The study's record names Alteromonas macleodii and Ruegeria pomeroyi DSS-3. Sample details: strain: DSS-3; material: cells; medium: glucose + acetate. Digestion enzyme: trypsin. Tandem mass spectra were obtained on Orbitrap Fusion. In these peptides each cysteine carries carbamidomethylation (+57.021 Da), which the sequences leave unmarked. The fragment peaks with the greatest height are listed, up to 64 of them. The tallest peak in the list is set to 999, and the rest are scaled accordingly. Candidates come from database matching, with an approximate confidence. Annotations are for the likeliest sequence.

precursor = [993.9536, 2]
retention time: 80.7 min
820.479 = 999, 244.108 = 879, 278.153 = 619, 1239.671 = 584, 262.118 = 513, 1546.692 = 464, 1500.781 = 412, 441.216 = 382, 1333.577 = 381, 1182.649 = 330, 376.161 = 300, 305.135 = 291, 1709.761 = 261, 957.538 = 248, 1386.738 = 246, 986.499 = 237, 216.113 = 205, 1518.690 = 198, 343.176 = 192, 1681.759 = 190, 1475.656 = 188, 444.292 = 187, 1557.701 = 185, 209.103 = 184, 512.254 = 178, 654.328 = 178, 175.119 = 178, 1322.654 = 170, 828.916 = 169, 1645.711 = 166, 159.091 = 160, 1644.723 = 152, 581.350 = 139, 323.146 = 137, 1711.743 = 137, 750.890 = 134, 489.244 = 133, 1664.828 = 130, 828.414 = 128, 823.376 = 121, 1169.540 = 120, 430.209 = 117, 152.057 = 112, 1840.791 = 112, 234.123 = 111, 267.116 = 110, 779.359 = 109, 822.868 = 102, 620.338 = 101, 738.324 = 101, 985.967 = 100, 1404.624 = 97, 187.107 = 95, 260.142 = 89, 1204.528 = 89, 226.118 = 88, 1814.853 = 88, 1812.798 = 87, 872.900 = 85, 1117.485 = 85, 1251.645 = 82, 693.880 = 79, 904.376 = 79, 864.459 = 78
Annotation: 244.108 -> b2+, 278.153 -> y2+, 1546.692 -> b14+, 441.216 -> y3+, 1333.577 -> b11+, 1709.761 -> b15+, 216.113 -> a2+, 1518.690 -> a14+, 343.176 -> b3+, 1681.759 -> a15+, 1475.656 -> b13+, 1557.701 -> y13+, 512.254 -> y4+, 654.328 -> y6+, 159.091 -> imm. W, 1644.723 -> y14+, 823.376 -> y14++ 13C, 430.209 -> b4+, 1840.791 -> b16+, 779.359 -> y13++, 822.868 -> y14++, 738.324 -> b13++, 1404.624 -> b12+, 260.142 -> y2-H2O+, 1812.798 -> a16+
Ranked matches: {"GWVSPNYREEDAAAYMK": "99%"}
Modified residues: none
Molecular formula: C88H127N23O28S
Calculated mass: 1985.8942 Da
Precursor mass error: -0.8 ppm
Explained intensity: 43%
Protein match: Arginine biosynthesis bifunctional protein ArgJ (argJ, Q5LWL6)
Residues: 355-371
Protein's organism: Ruegeria pomeroyi
Precursor neutral mass: 1985.893 Da